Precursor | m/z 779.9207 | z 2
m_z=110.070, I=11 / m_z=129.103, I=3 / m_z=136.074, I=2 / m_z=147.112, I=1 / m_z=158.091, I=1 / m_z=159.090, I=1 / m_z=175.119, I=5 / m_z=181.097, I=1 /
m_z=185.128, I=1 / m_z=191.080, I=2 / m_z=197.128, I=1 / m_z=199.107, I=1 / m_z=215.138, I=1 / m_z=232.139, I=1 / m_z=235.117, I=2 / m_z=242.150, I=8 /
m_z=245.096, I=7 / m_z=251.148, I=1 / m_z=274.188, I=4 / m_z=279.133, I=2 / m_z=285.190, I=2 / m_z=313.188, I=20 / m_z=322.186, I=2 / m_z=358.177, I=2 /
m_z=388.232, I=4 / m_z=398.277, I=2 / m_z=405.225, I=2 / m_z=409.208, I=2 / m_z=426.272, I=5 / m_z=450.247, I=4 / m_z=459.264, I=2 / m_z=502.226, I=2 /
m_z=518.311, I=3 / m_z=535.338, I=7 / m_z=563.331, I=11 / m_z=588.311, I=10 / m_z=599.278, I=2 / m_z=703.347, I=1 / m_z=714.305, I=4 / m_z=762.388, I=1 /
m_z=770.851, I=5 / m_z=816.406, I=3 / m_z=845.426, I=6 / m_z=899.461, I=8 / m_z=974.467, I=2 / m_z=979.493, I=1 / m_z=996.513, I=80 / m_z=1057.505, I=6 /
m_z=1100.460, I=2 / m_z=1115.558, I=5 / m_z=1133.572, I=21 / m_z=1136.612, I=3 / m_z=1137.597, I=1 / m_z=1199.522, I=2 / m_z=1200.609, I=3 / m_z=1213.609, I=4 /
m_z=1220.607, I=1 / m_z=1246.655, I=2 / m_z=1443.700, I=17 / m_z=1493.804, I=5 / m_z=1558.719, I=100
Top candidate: GAIAIHPPVDAEGVGR - 99%
Backbone bonds with an ion: 9 of 15; Protein: 27 kDa antigen Cfp30B (SRIMR7_35400, A0ABY3ZBA5); Location: 229-244; Organism: Streptomyces rimosus; Stretches of unproven order: G1-I3, P8-D10, A11-E12, G13-V14
Annotation: y1 = 175.119; y2 = 232.139; y4 = 388.232; y6 = 588.311; y9 = 899.461; y10 = 996.513; y11 = 1133.572; y12 = 1246.655; b3 = 242.150; b4 = 313.188; b5 = 426.272; b6 = 563.331; y1-17 = 158.091; y10-17 = 979.493; y11-18 = 1115.558; a4 = 285.190; a5 = 398.277; a6 = 535.338; internal-AI = 185.128; internal-PV = 197.128; internal-IH = 251.148; internal-AIH = 322.186; internal-PPVD = 409.208; imm(H) = 110.070

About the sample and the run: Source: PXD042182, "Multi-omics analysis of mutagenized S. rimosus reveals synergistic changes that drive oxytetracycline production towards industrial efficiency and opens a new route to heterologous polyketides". Sample: Streptomyces rimosus subsp. rimosus. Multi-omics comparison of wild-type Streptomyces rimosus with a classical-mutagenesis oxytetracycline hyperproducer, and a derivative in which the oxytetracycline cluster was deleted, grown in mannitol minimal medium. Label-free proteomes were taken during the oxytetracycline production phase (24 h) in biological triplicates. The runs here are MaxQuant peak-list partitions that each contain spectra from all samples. Experimental condition: material: cells. The protease used was trypsin. The mass spectrometer used for acquisition was Q Exactive HF. The software merged each recognised isotope cluster into one peak at charge 1.